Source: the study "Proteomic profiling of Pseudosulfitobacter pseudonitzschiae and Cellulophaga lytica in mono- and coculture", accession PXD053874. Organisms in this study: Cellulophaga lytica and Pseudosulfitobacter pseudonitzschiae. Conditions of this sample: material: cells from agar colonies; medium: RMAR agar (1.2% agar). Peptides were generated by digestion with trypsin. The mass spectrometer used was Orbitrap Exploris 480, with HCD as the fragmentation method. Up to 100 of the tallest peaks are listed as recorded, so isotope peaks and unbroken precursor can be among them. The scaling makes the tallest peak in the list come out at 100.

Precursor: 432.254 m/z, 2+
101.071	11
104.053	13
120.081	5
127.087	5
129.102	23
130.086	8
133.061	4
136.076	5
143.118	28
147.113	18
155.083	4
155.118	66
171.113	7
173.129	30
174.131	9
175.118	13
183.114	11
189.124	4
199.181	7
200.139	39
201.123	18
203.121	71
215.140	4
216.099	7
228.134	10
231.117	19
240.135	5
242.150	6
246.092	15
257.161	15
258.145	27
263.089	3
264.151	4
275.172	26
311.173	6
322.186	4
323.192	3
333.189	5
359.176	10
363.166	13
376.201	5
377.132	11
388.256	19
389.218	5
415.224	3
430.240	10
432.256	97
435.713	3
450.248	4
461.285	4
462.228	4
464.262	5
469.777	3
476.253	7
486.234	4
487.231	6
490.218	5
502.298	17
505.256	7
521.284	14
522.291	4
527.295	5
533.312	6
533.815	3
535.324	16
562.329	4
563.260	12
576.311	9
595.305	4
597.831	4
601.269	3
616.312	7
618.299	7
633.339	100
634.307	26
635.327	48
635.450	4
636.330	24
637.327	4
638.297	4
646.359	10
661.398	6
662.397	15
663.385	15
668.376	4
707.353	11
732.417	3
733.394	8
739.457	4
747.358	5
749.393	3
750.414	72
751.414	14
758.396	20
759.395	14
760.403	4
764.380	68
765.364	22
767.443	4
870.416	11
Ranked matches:
- ISQFIQK, 0.99
PTMs: none; Backbone bonds with an ion: 6 of 6; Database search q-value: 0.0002; Taxon: Cellulophaga lytica
Fragment ions: y1 +K (147.113), y2 +Q (275.172), y3 +I (388.256), y4 +F (535.324), y5 +Q (663.385), y6 +S (750.414), b2 +IS (201.123), b4 +QF (476.253), y1-H2O (129.102), y1-NH3 (130.086), y2-H2O (257.161), y2-NH3 (258.145), y5-NH3 (646.359), y6-NH3 (733.394), b2-H2O (183.114), b3-H2O (311.173), a2 (173.129), prec²⁺ (432.256), int(SQF) (363.166), int(QFI) (389.218), Q immonium (101.071), F immonium (120.081), a2 isotope (174.131), y6 isotope (751.414)
Another precursor seems to contribute: GIGPTYMDKTGR, charge 3, m/z 432.55; its peaks: b2 (171.113), y1 (175.118), b3 (228.134), y3 (333.189), y4 (461.285), y5 (576.311), y6 (707.353), y7 (870.416)